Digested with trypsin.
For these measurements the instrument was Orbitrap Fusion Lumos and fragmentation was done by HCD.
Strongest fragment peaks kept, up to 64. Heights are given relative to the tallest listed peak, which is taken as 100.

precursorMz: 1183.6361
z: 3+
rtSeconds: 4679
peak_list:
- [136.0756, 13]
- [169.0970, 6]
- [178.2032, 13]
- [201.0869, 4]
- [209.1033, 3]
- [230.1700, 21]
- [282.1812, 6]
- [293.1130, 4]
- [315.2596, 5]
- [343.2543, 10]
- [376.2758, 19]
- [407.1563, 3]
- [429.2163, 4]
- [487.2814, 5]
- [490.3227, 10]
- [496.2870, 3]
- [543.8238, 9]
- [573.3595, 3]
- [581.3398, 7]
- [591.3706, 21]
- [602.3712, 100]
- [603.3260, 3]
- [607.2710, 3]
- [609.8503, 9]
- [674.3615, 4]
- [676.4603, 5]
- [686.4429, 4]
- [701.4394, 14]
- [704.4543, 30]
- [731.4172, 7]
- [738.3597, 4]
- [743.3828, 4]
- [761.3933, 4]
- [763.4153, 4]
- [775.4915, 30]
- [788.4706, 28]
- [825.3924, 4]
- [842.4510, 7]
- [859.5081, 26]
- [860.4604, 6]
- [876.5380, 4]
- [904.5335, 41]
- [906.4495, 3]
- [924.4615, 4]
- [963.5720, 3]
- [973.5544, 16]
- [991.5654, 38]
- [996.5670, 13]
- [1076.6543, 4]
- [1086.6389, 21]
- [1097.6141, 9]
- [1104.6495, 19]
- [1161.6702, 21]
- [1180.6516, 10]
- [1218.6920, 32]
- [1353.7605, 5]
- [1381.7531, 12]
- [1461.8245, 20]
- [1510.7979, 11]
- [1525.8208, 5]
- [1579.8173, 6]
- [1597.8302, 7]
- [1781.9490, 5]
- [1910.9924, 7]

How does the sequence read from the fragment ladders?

The precursor is at m/z 1183.6361, its charge is 3+, and its neutral mass is 3547.886 Da.

Stepping through the y ions from the C-terminus, beginning from water plus a proton (19.018):
y1 376.2758: +357.2580 = K(+229.16)
y3 602.3712: +226.0954 = a gap that may be E + P (this step gives no order)
y4 701.4394: +99.0682 = V
y5 788.4706: +87.0312 = S
y6 859.5081: +71.0375 = A
y7 996.5670: +137.0589 = H
y8 1097.6141: +101.0471 = T
y? 1525.8208: +428.2067 = residues not identified by this step
From the final y ion to the whole peptide (MH+): 2023.07 = residues not identified by this step

b series, reading in from the N-terminus, initial value a proton (1.007):
b1 343.2543: +342.2470 = L/I with the terminal +229.16
b2 490.3227: +147.0684 = F
b3 591.3706: +101.0479 = T
b4 704.4543: +113.0837 = L/I
b5 775.4915: +71.0372 = A
b6 904.5335: +129.0420 = E
b7 991.5654: +87.0319 = S
b8 1104.6495: +113.0841 = L/I
b9 1161.6702: +57.0207 = G
b10 1218.6920: +57.0218 = G
b11 1381.7531: +163.0611 = Y
b12 1510.7979: +129.0448 = E
b13 1597.8302: +87.0323 = S
b15 1781.9490: +184.1188 = a gap that may be A + L/I (this step gives no order)
b16 1910.9924: +129.0434 = E

The complement of y 1525.8208 lies 113.09 from b 1910.9924: L/I

That gives [+229.1629]-LFTLAESLGGYES<gap 184.1188>EL<gap 428.2067>THASV<gap 226.0954>K[+229.1629]; these steps do not settle the rest. Mass does not tell L from I, so L stands for either.

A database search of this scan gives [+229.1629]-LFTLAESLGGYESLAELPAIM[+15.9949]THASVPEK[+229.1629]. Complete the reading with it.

- LA: calculated 184.121, observed 184.1188
- PAIM[+15.9949]: calculated 428.209, observed 428.2067
- PE: calculated 226.095, observed 226.0954
Calculated mass 3547.889 Da; observed 3547.886 Da.

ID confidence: very high, 99%
Labelled peaks:
376.28: y1
602.37: y3
701.44: y4
788.47: y5
859.51: y6
996.57: y7
1097.61: y8
1525.82: y12
763.42: y12^2
343.25: b1
490.32: b2
591.37: b3
704.45: b4
775.49: b5
904.53: b6
991.57: b7
1104.65: b8
1161.67: b9
1218.69: b10
1381.75: b11
1510.80: b12
1597.83: b13
1781.95: b15
1910.99: b16
1180.65: y9-CH4SO
1461.82: y12-CH4SO
731.42: y12-CH4SO^2
573.36: b3-H2O
686.44: b4-H2O
973.55: b7-H2O
1086.64: b8-H2O
1579.82: b13-H2O
315.26: a1
676.46: a4
876.54: a6
963.57: a7
1076.65: a8
1353.76: a11
169.10: int(PA)
201.09: int(AE)
209.10: int(HA)
282.18: int(LPA)
293.11: int(YE)
407.16: int(GGYE)
429.22: int(PAIM[+15.9949])
136.08: immonium Y
230.17: intact tag